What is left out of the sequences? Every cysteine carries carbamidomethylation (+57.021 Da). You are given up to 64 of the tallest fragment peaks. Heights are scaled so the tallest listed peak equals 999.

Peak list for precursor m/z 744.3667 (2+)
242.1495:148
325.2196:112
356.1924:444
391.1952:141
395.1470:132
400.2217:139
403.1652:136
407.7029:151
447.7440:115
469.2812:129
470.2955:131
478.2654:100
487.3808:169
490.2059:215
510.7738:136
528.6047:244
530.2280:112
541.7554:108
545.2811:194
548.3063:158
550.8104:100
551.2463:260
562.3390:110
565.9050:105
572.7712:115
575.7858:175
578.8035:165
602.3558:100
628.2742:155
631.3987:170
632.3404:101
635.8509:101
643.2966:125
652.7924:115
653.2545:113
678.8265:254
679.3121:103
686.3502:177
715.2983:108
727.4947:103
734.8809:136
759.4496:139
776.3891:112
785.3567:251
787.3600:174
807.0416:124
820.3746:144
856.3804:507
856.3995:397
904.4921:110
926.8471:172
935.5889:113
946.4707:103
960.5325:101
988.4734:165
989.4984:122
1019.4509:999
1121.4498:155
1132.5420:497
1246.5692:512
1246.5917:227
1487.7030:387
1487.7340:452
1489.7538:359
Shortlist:
1) IQNLYASFMDTGK	0.99
Mods: none | Theoretical neutral mass: 1486.7126 Da | Share of listed intensity explained: 36% | Neutral mass: 1486.719 Da | Order not shown by the fragments: I1-Q2, S7-F8, M9-K13
What each peak is:
* 1019.4509 = y_9+
* 1246.5692 = y_11+
* 856.3804 = y_8+
* 1132.5420 = y_10+
* 356.1924 = b_3+
* 551.2463 = y_5+
* 678.8265 = y_12-H2O++
* 785.3567 = y_7+
* 686.3502 = b_6-NH3+
* 242.1495 = b_2+
* 391.1952 = internal-NLY
* 469.2812 = b_4+
* 679.3121 = y_12-NH3++
* 632.3404 = b_5+

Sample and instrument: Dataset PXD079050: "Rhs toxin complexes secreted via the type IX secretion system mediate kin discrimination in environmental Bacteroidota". The biological material was derived from Chryseobacterium nematophagum. Recorded for this sample: material: culture supernatant (secreted proteins); time: overnight culture; extract: TCA precipitation. The digestion used trypsin. The spectra were recorded on timsTOF HT.